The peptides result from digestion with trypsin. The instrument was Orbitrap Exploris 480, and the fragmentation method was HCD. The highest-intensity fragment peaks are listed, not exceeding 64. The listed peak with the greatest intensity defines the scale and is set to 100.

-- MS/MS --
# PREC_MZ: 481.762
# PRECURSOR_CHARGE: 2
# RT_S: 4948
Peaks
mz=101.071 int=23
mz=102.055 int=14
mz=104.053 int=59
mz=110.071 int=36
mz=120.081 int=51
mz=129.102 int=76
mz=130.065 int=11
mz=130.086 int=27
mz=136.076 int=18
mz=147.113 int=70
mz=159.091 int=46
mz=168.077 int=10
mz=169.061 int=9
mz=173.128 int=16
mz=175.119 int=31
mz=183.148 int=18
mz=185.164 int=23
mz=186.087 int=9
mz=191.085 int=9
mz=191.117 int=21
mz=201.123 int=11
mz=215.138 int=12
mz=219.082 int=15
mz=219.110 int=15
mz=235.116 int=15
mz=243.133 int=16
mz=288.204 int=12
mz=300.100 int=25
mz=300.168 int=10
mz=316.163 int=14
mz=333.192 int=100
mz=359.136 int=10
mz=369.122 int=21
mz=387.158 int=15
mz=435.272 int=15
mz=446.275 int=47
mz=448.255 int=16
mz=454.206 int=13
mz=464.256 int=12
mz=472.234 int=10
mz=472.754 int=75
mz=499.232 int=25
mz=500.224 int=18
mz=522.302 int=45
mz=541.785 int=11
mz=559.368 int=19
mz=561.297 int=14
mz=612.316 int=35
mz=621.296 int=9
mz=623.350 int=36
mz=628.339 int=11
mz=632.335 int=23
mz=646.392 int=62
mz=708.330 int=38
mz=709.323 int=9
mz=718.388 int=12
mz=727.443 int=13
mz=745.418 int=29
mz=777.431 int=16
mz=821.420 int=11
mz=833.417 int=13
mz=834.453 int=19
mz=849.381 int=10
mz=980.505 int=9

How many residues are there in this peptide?
8 residues long.

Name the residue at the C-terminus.
That is lysine (K).

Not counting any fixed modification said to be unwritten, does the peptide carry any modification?
No reportable modification.

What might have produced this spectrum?
QGMSLIWK
P(correct): 0.99
Other possibilities: none

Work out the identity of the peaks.
a1 (101.07), immonium M (104.05), y1-H2O (129.10), y1-NH3 (130.09), y1 (147.11), immonium W (159.09), b2-H2O (168.08), b2-NH3 (169.06), internal-SL-CO (173.13), b2 (186.09), internal-SL (201.12), b3-NH3 (300.10), internal-IW (300.17), y2-NH3 (316.16), y2 (333.19), y3 (446.28), precursor-H2O++ (472.75), b5-H2O (499.23), b6-H2O (612.32), y5 (646.39), y6 (777.43), y7 (834.45)

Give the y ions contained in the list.
y1, y2, y3, y5, y6 and y7.

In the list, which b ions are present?
b2.

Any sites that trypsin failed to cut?
Zero missed sites.